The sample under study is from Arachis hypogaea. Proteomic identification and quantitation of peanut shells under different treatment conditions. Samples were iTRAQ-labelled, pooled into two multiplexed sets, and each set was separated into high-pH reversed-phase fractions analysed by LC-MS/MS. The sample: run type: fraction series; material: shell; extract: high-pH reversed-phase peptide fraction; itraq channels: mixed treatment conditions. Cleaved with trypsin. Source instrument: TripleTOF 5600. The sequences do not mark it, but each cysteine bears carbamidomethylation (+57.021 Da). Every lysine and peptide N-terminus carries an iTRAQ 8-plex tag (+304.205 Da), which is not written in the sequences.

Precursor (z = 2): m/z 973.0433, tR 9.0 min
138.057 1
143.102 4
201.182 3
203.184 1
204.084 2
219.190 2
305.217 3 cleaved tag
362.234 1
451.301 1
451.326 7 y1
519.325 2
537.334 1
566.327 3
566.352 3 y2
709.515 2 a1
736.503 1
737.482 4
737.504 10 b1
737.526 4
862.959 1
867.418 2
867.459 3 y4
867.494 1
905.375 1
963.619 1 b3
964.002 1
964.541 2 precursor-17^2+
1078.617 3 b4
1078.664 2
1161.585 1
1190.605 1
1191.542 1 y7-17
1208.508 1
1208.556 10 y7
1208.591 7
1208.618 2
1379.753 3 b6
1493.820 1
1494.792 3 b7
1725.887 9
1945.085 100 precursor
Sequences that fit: {"KPEDWDDK": "99%"}
Formula: C66[13C]21H137N20[15N]3O26 | Monoisotopic mass: 1944.0721 Da | Bonds covered: 5 of 7 | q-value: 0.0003